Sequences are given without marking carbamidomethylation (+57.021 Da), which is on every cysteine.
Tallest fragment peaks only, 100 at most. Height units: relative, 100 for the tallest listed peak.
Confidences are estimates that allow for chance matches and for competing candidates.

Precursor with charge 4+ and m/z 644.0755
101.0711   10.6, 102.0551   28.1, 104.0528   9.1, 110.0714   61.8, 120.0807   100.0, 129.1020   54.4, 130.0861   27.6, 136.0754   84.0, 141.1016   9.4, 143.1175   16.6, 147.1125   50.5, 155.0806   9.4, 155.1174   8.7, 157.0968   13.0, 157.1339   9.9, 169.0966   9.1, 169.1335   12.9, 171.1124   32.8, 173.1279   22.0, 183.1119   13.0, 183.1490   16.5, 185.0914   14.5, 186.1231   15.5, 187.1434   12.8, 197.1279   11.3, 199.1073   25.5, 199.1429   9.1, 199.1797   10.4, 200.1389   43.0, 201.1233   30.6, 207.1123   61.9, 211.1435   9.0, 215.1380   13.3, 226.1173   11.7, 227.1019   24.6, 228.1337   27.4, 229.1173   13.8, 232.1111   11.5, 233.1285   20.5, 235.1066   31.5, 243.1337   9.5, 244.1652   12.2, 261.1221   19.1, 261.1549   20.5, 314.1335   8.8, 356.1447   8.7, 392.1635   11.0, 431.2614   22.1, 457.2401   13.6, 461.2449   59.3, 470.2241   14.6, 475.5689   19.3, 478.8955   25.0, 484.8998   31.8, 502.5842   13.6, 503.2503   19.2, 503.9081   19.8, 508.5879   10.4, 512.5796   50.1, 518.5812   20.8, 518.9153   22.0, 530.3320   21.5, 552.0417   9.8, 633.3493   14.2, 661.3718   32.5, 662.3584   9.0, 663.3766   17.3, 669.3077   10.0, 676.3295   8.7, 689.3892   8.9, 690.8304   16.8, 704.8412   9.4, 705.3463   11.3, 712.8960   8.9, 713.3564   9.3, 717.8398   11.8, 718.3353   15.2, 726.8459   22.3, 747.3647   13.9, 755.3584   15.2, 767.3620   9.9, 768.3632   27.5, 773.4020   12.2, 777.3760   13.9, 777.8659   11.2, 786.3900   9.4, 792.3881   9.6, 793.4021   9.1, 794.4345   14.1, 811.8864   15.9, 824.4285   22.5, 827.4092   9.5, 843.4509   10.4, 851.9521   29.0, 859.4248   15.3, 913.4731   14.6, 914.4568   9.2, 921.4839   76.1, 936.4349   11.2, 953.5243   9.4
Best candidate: TPEELQAERNFHTVPYMVGINK, 90%
Modified residues: none
Chemical formula: C114H177N31O35S
Calculated mass: 2572.2744 Da
Error: -0.6 ppm
Matched intensity: 46%
Backbone bonds with an ion: 10 of 21
From protein: Liver carboxylesterase 1 (CES1, P23141)
Protein positions: 331-352
Organism: Homo sapiens
Measured neutral mass: 2572.273 Da
Labelled peaks: 147.1125 y1; 261.1549 y2; 431.2614 y4; 530.3320 y5; 661.3718 y6; 824.4285 y7; 921.4839 y8; 461.2449 y8(2+); 792.3881 y20(3+); 199.1073 b2; 726.8459 b12(2+); 484.8998 b12(3+); 777.3760 b13(2+); 518.5812 b13(3+); 129.1020 y1-H2O; 130.0861 y1-NH3; 717.8398 b12-H2O(2+); 718.3353 b12-NH3(2+); 768.3632 b13-H2O(2+); 171.1124 a2; 356.1447 PEE internal; 392.1635 PYM internal; 101.0711 imm(Q); 102.0551 imm(E); 104.0528 imm(M); 110.0714 imm(H); 120.0807 imm(F); 136.0754 imm(Y); 518.9153 b13(3+) 13C

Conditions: Sampled organism(s): Homo sapiens. Experimental condition: material: colorectal tissue, microdissected cells (FFPE); clinical group: normal mucosa. The protease used was trypsin. Fragmented using HCD.